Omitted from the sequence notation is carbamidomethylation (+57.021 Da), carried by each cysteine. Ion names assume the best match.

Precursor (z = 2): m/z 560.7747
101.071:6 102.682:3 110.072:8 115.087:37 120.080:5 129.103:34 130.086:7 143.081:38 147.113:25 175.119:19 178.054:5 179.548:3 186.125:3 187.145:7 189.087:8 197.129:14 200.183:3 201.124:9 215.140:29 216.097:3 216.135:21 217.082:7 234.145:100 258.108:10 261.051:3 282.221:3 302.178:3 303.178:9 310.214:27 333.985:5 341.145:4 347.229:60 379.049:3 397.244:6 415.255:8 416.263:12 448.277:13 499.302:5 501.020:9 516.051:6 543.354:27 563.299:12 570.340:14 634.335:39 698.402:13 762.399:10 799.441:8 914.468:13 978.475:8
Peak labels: 175.12 y1+ | 303.18 y2+ | 416.26 y3+ | 563.30 y4+ | 634.34 y5+ | 762.40 y6+ | 978.48 y8+ | 143.08 b2+ | 258.11 b3+ | 499.30 y4-CH4SO+ | 570.34 y5-CH4SO+ | 799.44 y7-CH4SO+ | 914.47 y8-CH4SO+ | 341.15 b4-H2O+ | 115.09 a2+ | 101.07 imm. Q
Likeliest peptide: AADTQAM(ox)LQR
Est. probability: 0.99
Modifications: oxidation on M7
Precursor mass error: +0.5 ppm
Matched intensity: 34%
Bond coverage: 8 of 9
Neutral mass: 1119.535 Da
Stretches of unproven order: none

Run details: The enzyme used for digestion was trypsin. Data were collected on Orbitrap Fusion. The peak lists were processed by MaxQuant, which moves fragments of known charge to their 1+ m/z.